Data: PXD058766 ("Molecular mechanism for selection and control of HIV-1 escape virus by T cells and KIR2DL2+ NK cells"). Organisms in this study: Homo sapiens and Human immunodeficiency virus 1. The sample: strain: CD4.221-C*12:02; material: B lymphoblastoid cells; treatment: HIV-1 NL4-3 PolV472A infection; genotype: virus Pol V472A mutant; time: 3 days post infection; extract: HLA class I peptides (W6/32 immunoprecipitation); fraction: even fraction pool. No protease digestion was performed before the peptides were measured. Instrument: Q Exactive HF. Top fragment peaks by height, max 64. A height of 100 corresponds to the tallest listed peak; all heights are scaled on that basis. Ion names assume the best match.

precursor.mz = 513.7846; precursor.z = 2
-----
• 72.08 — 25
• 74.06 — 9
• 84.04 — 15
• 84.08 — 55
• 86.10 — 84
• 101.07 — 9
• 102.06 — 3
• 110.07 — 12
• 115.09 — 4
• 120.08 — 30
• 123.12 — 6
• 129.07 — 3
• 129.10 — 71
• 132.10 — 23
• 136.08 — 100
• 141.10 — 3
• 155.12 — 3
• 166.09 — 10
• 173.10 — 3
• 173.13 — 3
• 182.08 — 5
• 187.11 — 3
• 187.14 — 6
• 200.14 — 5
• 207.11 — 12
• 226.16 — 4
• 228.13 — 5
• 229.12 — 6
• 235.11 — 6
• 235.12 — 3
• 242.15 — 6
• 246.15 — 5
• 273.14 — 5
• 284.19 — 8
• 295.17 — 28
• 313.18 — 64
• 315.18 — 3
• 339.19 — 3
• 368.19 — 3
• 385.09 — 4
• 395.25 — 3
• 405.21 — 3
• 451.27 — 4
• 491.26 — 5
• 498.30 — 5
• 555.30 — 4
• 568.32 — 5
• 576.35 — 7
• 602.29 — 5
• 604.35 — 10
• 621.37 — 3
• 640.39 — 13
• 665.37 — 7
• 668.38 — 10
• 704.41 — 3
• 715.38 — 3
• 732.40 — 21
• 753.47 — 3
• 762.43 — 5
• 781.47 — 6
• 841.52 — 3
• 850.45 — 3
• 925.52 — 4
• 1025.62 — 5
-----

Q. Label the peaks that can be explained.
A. 132.10 y1 +L | 295.17 y2 +Y | 235.11 b2 +YA | 491.26 b5 +KGA | 604.35 b6 +L | 732.40 b7 +Q | 405.21 y3-18 | 715.38 b7-17 | 207.11 a2 | 576.35 a6 | 704.41 a7 | 242.15 int. GAL | 84.04 imm. Q-17 | 84.08 imm. K-17 | 86.10 imm. L/I | 101.07 imm. Q | 136.08 imm. Y

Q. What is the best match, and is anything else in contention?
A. YAKGALQYL (prob. 0.99)